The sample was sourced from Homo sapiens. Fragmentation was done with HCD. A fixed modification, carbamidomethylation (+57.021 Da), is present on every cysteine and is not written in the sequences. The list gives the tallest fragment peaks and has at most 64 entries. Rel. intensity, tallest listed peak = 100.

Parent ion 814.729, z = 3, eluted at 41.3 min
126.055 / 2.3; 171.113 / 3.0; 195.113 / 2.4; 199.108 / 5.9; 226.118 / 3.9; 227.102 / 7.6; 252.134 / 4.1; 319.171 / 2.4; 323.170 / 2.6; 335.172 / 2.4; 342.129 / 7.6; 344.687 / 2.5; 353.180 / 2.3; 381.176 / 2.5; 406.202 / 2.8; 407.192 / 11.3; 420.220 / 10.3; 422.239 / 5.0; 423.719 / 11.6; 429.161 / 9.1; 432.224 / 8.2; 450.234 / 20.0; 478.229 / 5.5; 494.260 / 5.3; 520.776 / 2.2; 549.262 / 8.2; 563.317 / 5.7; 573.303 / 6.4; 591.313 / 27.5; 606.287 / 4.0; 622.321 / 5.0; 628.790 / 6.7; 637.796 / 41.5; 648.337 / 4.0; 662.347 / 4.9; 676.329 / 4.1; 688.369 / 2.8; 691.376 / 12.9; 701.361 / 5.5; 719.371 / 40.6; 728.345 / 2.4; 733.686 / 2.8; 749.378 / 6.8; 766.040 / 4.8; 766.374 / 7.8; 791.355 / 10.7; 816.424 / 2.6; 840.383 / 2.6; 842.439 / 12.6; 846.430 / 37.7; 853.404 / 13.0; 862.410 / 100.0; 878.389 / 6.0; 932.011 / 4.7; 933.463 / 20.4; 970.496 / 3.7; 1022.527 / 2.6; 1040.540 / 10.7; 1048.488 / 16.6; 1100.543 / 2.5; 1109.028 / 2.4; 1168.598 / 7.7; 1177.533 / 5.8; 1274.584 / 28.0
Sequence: GAPPPDALPPGPTPEDSPSLETGSR (confidence 99%)
Calculated mass: 2441.1710 Da | Explained intensity: 81% | Source protein: Golgi reassembly-stacking protein 1 (GORASP1, Q9BQQ3) | Location: 225-249 | Organism: Homo sapiens
Interpreted peaks: PT-28 internal 171.113 | PP internal 195.113 | PT internal 199.108 | b3 226.118 | PE internal 227.102 | PPG internal 252.134 | y3 319.171 | b4 323.170 | PED internal 342.129 | PGPT internal 353.180 | PPDA internal 381.176 | PPPD internal 407.192 | b5 420.220 | y8^2 423.719 | PEDS internal 429.161 | PPGPT internal 450.234 | PPPDA internal 478.229 | PPDAL internal 494.260 | y5 549.262 | PPPDAL internal 591.313 | b7 606.287 | y12-18^2 628.790 | y12^2 637.796 | y6 662.347 | a8 691.376 | b8-18 701.361 | b8 719.371 | y7 749.378 | b9 816.424 | y8 846.430 | y17-18^2 853.404 | y17^2 862.410 | y9 933.463 | b11 970.496 | y10 1048.488 | y22^2 1109.028 | b13 1168.598 | y11 1177.533 | y12 1274.584